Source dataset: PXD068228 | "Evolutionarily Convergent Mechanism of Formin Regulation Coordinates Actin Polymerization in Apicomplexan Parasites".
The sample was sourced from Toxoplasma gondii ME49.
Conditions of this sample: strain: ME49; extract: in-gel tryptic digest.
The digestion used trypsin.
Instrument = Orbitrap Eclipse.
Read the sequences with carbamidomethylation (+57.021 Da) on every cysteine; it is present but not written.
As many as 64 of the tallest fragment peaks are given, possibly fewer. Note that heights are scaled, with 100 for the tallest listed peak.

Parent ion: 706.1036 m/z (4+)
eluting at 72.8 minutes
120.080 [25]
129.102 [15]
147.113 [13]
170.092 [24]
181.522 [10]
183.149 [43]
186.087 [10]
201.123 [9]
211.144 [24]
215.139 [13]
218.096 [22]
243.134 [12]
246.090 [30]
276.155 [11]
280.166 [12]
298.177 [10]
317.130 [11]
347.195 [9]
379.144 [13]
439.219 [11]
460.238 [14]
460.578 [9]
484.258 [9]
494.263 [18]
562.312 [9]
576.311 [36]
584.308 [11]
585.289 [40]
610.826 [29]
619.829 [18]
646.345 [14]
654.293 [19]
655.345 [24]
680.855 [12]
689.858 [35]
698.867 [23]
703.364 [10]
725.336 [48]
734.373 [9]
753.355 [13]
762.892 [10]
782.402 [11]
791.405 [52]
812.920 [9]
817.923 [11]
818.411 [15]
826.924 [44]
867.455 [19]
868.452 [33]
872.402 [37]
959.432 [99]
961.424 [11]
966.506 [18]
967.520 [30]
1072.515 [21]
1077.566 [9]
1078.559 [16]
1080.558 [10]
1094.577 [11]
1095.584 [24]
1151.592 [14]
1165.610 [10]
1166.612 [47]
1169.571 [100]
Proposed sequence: DKRPLPSTGAGASASAGGAPLSFACFAEK (high)
Modifications: only the fixed ones
Calculated mass: 2820.3865 Da
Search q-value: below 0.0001
Source protein: Leucine rich repeat protein (TGME49_313370, A0A125YQX7)
Residues: 313-341
Protein's organism: Toxoplasma gondii
Observed mass: 2820.385 Da
Marked peaks: 120.08 F immonium, 129.10 y1-H2O, 147.11 y1, 183.15 internal PL-CO, 186.09 internal GAG, 201.12 internal LS, 211.14 internal PL, 276.16 y2, 280.17 internal LPS-H2O, 298.18 internal LPS, 347.20 y3, 379.14 internal FAC, 494.26 y4, 576.31 b12(2+), 585.29 y10(2+), 610.83 b13-H2O(2+), 619.83 b13(2+), 646.35 b14-H2O(2+), 654.29 y5, 655.35 b14(2+), 689.86 b15-H2O(2+), 698.87 b15(2+), 725.34 y6, 734.37 b16(2+), 762.89 b17(2+), 782.40 b18-H2O(2+), 791.41 b18(2+), 817.92 b19-H2O(2+), 818.41 b19-NH3(2+), 826.92 b19(2+), 872.40 y7, 959.43 y8, 966.51 b22-H2O(2+), 1072.52 y9, 1169.57 y10
Likely interfering peptide: NMAQVVDTLYEK [z=2] - 246.09 b2, 317.13 b3, 439.22 y3, 1094.58 y9, 1165.61 y10